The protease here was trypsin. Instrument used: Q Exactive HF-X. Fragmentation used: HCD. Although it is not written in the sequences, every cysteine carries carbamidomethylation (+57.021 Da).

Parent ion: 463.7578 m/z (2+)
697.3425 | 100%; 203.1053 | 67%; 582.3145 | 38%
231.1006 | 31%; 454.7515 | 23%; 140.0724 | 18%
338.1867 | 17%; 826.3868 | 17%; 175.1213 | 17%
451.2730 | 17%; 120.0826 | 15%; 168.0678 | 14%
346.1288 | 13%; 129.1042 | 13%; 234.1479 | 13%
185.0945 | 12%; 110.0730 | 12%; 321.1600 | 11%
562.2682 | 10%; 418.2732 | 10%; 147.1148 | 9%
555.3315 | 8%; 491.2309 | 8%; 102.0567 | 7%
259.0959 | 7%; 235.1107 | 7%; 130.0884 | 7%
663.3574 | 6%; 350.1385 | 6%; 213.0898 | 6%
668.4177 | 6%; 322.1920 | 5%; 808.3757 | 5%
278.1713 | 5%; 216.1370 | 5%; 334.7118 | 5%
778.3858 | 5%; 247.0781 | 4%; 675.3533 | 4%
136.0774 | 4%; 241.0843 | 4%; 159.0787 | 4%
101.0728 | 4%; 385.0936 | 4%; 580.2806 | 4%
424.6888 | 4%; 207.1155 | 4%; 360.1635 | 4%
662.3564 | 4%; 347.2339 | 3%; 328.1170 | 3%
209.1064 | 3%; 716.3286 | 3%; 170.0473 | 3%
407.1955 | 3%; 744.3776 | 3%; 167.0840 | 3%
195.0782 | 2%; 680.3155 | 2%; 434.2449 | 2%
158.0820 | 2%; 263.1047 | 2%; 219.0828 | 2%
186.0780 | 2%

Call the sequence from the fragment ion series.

Charge 2+ and m/z 463.7578 put the neutral mass of the precursor at 925.501 Da.

Stepping through the y ions from the C-terminus, beginning from water plus a proton (19.018):
y1 147.1148: +128.0970 = K
y2 234.1479: +87.0331 = S
y3 347.2339: +113.0860 = L/I
y4 418.2732: +71.0393 = A
y5 555.3315: +137.0583 = H
y6 668.4177: +113.0862 = L/I
Between the last y ion and the whole peptide (MH+): 258.09 = a gap consistent with E + E

b ions: N-terminus first, starting mass one proton (1.007):
b2 259.0959: +258.0886 = a gap consistent with E + E
b? 580.2806: +321.1847 = a stretch of undetermined residues
Whole peptide (MH+, less water) minus the last b ion: 328.22 = a stretch of undetermined residues

These steps get as far as <258.0886>LHALSK, leaving the gaps open. Each L may be isoleucine.

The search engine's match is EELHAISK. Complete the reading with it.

EE accounts for the 258.0886 gap (calc. 258.085).
Its calculated mass is 925.487 Da, and the precursor gives 925.501.

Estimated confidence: 99%
Peak assignments: a1 at 102.0567, H immonium at 110.0730, y1-H2O at 129.1042, y1-NH3 at 130.0884, y1 at 147.1148, y2-H2O at 216.1370, a2 at 231.1006, y2 at 234.1479, b2-H2O at 241.0843, b2 at 259.0959, y5 2+ at 278.1713, int. LHA at 322.1920, y6 2+ at 334.7118, y3 at 347.2339, y4 at 418.2732, precursor-H2O 2+ at 454.7515, b4-H2O at 491.2309, y5 at 555.3315, b5-H2O at 562.2682, b5 at 580.2806, y6 at 668.4177, b6-H2O at 675.3533